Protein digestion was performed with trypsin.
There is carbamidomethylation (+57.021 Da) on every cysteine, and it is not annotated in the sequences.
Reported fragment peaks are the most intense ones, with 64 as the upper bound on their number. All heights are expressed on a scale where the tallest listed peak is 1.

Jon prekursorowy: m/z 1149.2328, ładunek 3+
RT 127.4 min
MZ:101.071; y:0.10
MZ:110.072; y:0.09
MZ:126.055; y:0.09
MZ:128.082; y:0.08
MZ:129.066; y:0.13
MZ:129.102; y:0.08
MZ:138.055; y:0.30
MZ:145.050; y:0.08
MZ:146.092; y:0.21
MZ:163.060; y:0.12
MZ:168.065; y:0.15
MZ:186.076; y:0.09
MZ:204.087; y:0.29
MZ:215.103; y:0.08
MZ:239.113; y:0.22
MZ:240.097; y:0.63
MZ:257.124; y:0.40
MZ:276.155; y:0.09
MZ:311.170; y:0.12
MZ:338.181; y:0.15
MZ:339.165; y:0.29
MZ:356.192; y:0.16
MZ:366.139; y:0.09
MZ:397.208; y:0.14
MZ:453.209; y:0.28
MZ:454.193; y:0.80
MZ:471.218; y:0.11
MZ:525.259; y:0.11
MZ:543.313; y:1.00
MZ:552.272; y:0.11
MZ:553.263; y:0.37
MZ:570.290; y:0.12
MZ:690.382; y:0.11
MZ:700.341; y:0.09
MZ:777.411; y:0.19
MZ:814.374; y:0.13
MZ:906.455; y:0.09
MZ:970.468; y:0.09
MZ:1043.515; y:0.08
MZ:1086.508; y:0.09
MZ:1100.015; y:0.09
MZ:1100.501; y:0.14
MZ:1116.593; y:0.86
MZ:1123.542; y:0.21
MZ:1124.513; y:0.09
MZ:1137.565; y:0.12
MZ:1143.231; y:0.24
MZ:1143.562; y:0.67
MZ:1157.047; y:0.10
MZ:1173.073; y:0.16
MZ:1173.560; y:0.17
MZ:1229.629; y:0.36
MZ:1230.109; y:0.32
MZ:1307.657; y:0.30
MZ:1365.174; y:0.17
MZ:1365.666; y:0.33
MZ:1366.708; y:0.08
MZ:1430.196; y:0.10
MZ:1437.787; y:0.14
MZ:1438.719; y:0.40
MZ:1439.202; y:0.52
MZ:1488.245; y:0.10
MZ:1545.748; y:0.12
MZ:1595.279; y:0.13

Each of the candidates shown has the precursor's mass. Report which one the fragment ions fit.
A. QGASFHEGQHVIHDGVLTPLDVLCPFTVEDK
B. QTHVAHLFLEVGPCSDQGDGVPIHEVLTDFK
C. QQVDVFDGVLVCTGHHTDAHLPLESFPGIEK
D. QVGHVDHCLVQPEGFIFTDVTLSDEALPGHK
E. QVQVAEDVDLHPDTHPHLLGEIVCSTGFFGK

Answer: C (QQVDVFDGVLVCTGHHTDAHLPLESFPGIEK). A count of matched b and y ions gives 2 for A, 2 for B, 21 for C, 0 for D and 2 for E.

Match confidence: 99%
Annotated peaks: 276.155 y2; 543.313 y5; 690.382 y6; 777.411 y7; 906.455 y8; 1116.593 y10; 1437.787 y13; 1043.515 y19 2+; 1123.542 y20 2+; 1173.073 y21 2+; 1229.629 y22 2+; 1307.657 y24 2+; 1365.174 y25 2+; 1438.719 y26 2+; 1488.245 y27 2+; 1545.748 y28 2+; 1595.279 y29 2+; 257.124 b2; 356.192 b3; 471.218 b4; 570.290 b5; 129.102 y1-H2O; 1430.196 y26-NH3 2+; 239.113 b2-H2O; 240.097 b2-NH3; 338.181 b3-H2O; 339.165 b3-NH3; 453.209 b4-H2O; 454.193 b4-NH3; 552.272 b5-H2O; 553.263 b5-NH3; 700.341 b6-NH3; 814.374 b7-H2O; 970.468 b9-H2O; 1100.015 b20-H2O 2+; 1100.501 b20-NH3 2+; 1157.047 b21-NH3 2+; 101.071 a1; 1143.231 precursor-H2O 3+; 1143.562 precursor-NH3 3+; 215.103 internal-VD; 397.208 internal-PGIE; 110.072 immonium H; 1365.666 y25 2+ iso1